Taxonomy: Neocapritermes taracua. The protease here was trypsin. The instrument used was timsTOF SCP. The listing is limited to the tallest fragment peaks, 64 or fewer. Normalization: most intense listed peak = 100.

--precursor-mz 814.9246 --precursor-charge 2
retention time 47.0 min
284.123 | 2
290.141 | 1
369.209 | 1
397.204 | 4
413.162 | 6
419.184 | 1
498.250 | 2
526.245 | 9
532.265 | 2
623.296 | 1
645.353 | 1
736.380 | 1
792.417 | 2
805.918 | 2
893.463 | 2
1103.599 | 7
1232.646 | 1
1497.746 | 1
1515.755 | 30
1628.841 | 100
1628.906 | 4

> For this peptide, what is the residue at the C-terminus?
Arginine (R).

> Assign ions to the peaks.
284.123 PGQ[Deamidated] internal, 290.141 y2, 369.209 a4, 397.204 b4, 413.162 PGQ[Deamidated]E internal, 419.184 y3, 498.250 a5, 526.245 b5, 532.265 y4, 623.296 b6, 645.353 y5, 736.380 b7, 792.417 y6, 805.918 precursor-H2O²⁺, 893.463 y7, 1103.599 y9, 1232.646 y10, 1497.746 y13-H2O, 1515.755 y13, 1628.841 precursor

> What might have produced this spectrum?
1) LPGQ[Deamidated]EPITFLLEDR | 0.95

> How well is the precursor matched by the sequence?
A theoretical m/z of 814.9301 puts the error at -6.8 ppm.